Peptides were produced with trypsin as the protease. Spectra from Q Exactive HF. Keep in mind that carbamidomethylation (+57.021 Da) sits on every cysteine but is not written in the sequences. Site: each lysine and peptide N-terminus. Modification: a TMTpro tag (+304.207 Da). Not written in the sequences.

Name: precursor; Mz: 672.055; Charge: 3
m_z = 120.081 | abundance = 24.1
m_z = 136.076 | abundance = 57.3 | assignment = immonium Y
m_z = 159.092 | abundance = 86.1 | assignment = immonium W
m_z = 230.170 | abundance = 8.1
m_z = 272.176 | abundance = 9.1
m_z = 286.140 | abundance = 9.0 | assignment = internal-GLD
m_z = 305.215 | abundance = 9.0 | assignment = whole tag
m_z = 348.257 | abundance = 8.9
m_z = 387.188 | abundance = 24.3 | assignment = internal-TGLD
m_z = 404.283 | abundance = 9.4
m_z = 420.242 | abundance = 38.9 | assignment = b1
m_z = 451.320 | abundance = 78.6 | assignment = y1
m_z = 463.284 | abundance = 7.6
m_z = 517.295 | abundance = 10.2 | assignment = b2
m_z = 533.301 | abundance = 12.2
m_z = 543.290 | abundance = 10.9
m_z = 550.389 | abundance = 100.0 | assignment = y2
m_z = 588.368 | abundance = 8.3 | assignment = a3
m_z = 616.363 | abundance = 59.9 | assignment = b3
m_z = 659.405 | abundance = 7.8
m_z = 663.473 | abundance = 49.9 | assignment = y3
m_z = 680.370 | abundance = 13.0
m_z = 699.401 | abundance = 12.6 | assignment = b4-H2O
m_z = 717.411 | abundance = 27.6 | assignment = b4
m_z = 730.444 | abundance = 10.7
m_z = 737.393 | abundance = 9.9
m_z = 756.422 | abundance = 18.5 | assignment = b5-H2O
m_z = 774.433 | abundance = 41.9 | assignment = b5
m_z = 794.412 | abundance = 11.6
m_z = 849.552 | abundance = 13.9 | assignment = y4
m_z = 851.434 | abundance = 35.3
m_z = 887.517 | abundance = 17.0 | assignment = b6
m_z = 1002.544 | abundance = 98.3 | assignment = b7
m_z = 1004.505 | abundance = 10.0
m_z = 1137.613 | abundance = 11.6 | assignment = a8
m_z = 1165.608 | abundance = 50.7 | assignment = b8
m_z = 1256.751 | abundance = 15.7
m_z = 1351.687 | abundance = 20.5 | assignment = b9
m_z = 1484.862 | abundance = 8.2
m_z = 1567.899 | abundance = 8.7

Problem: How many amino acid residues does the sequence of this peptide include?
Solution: 12 residues long.

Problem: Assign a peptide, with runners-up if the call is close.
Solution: DPVTGLDYWIVK
How sure: 99%

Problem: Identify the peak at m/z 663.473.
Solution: m/z 663.473 is assigned as y3, that is, the last 3 residues (IVK), charge 1+.

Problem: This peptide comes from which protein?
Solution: Dipeptidyl peptidase 1 (Ctsc, P80067), residues 414 to 425.

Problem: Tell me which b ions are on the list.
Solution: b1, b2, b3, b4, b5, b6, b7, b8 and b9.

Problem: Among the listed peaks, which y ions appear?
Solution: y1, y2, y3 and y4.